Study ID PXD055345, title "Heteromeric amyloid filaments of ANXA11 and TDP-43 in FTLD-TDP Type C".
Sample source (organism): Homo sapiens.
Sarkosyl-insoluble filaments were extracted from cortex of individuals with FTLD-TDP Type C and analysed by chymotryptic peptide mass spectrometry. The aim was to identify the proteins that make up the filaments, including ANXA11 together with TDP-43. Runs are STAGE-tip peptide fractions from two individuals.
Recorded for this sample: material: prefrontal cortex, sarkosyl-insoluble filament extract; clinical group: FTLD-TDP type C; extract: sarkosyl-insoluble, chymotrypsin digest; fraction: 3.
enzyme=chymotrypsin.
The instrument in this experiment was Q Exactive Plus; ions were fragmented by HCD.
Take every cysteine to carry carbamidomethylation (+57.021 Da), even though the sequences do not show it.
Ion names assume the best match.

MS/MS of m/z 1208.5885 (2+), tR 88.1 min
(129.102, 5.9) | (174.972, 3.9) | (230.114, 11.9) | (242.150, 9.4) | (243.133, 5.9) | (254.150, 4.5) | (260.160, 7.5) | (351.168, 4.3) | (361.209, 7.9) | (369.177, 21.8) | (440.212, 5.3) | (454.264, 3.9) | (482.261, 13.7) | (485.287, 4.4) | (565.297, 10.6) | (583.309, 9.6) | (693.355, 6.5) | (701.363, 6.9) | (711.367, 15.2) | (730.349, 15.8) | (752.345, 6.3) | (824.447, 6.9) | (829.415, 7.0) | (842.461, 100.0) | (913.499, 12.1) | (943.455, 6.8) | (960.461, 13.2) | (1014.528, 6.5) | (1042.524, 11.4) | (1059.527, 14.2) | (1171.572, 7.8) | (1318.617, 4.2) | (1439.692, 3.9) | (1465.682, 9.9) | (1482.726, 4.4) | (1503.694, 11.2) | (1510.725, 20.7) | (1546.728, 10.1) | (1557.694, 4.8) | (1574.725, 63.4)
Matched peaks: 260.160 y2, 361.209 y3, 842.461 y8, 913.499 y9, 730.349 b7, 829.415 b8, 943.455 b9, 1042.524 b10, 1171.572 b11, 1318.617 b12, 1503.694 b14, 752.345 b14²⁺, 1574.725 b15, 242.150 y2-H2O, 243.133 y2-NH3, 824.447 y8-H2O, 1439.692 b14-CH4SO, 1510.725 b15-CH4SO, 1557.694 b15-NH3, 1014.528 a10, 1546.728 a15, 230.114 internal-TQ, 254.150 internal-PGV, 369.177 internal-PGVD, 482.261 internal-PGVDL, 583.309 internal-PGVDLT
Putative peptide: RNVSTGDVNVEM[+15.9949]NAAPGVDLTQL
How sure: 90%
PTMs: oxidation on M12
Molecular formula: C99H166N30O38S
Theoretical neutral mass: 2415.1700 Da
Precursor error: -3.1 ppm
Cleavages seen: 10 of 22
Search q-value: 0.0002
Order taken from the database: R1-D7, N13-A14, P16-L20, Q22-L23